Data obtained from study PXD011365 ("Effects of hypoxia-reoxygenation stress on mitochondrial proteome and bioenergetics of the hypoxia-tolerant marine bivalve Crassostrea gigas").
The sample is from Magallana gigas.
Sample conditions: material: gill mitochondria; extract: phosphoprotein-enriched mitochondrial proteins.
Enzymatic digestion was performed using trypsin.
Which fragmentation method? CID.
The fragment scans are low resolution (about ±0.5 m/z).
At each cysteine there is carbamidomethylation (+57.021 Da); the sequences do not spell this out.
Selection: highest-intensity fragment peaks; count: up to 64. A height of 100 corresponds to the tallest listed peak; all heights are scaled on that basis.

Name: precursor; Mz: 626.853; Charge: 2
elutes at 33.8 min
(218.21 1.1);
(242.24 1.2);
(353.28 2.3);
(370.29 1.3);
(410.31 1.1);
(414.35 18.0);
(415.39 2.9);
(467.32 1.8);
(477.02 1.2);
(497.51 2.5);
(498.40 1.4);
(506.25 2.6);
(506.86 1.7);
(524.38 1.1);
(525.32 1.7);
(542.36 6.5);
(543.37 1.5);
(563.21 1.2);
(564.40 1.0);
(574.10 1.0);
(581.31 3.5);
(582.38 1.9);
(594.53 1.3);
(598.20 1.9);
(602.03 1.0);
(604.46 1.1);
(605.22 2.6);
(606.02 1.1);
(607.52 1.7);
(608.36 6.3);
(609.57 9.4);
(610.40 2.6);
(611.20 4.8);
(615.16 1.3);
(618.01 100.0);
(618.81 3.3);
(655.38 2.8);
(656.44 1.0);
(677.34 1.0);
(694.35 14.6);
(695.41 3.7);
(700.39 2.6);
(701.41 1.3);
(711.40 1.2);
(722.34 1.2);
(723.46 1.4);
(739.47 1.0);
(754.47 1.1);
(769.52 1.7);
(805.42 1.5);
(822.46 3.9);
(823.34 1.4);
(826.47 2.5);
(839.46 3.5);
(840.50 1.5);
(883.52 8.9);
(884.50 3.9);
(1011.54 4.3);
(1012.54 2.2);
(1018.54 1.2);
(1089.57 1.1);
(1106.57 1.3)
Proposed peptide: QLQGGNIQPVAK (99%)
Elemental formula: C54H93N17O17
Theoretical neutral mass: 1251.6935 Da
Observed mass: 1251.691 Da
Stretches of unproven order: Q1-L2, G5-N6, P9-K12
Assignments: 353.28 b3-NH3, 414.35 y4, 415.39 y4 iso1, 506.25 y10^2, 542.36 y5, 543.37 y5 iso1, 581.31 b6-NH3, 618.01 parent-H2O^2, 655.38 y6, 656.44 y6 iso1, 694.35 b7-NH3, 695.41 b7-NH3 iso1, 822.46 b8-NH3, 823.34 b8-NH3 iso1, 826.47 y8, 839.46 b8, 840.50 b8 iso1, 883.52 y9, 884.50 y9 iso1, 1011.54 y10, 1012.54 y10 iso1